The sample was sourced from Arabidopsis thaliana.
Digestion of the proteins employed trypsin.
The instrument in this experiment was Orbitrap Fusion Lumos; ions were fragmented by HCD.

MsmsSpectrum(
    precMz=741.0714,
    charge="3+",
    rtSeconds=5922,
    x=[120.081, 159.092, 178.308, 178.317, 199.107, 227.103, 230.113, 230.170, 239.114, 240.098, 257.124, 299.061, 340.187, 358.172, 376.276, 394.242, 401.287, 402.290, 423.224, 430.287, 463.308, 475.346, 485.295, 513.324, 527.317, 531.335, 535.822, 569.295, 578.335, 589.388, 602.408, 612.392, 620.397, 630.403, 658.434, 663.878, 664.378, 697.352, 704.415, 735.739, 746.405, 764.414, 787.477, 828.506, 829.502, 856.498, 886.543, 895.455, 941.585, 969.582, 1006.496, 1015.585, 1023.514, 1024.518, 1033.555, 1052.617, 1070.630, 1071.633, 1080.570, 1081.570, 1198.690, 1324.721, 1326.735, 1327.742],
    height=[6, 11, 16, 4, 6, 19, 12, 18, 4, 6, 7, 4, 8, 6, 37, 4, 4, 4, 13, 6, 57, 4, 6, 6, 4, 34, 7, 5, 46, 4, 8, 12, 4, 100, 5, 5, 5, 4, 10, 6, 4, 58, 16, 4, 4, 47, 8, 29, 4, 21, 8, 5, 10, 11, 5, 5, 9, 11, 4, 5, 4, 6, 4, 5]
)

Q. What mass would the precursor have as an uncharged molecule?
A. 2220.192 Da; that is (m/z − 1.00728) times 3.

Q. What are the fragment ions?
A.
y1+ +K[TMT6plex] 376.276
y2+ +S 463.308
y3+ +D 578.335
y4+ +W 764.414
y5+ +M 895.455
y6+ +Q 1023.514
b2+ +[TMT6plex]-SL 430.287
b3+ +T 531.335
b4+ +V 630.403
b6+ +PE 856.498
b7+ +L 969.582
b8+ +T 1070.630
b9+ +Q 1198.690
y4-H2O+ 746.405
y6-NH3+ 1006.496
b3-H2O+ 513.324
b4-H2O+ 612.392
b8-H2O+ 1052.617
a2+ 402.290
a4+ 602.408
a6+ 828.506
a7+ 941.585
int. PE-CO 199.107
int. PE 227.103
int. TQ 230.113
int. QQ 257.124
int. PEL 340.187
int. TQQ 358.172
int. PELTQ 569.295
int. PELTQQ 697.352
imm(W) 159.092
whole tag 230.170
a6+ isotope 829.502
y6+ isotope 1024.518
b8+ isotope 1071.633

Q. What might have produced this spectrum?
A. [TMT6plex]-SLTVPELTQQMWDSK[TMT6plex]
Posterior probability: 99%

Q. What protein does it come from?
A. Tubulin beta-3 chain (TUBB3, Q9ASR0), residues 283 to 297 (shared; other genes: 5).

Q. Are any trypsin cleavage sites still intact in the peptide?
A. No missed sites.

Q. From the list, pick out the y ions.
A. y1, y2, y3, y4, y5 and y6.

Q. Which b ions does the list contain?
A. b2, b3, b4, b6, b7, b8 and b9.